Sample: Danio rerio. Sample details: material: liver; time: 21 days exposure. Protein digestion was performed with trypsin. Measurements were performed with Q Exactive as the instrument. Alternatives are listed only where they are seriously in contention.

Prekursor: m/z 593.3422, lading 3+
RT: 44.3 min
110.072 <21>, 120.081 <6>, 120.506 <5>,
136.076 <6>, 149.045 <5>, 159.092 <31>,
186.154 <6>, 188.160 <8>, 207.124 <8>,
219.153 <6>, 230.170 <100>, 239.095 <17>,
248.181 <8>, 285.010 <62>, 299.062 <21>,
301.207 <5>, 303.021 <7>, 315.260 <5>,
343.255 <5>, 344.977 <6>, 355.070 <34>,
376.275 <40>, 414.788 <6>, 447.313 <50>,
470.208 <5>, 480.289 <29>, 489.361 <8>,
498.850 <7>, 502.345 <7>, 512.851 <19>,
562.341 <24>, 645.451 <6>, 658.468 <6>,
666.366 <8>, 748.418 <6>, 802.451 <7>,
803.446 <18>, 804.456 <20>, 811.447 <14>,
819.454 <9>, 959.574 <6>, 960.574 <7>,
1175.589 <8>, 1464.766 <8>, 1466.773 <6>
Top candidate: (+229.16)-AK(+229.16)WDAWDAK(+229.16) 0.99
PTMs: a TMT 6/10/11-plex tag on the N-terminus, a TMT 6/10/11-plex tag on K2 and a TMT 6/10/11-plex tag on K9 | Calculated mass: 1777.0131 Da | Precursor error: -4.7 ppm | Share of listed intensity explained: 46% | Bond coverage: 7 of 8 | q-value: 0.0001 | Protein match: Acyl-CoA-binding protein (dbi, Q6P5L2) | Measured neutral mass: 1777.005 Da | Residues the ladder does not order: W3-D4
Interpreted peaks: 159.092 = imm(W), 230.170 = whole tag, 301.207 = b1, 376.275 = y1, 447.313 = y2, 480.289 = b4++, 562.341 = y3, 658.468 = b2, 666.366 = b7++, 748.418 = y4, 819.454 = y5, 959.574 = b4, 960.574 = b4 iso1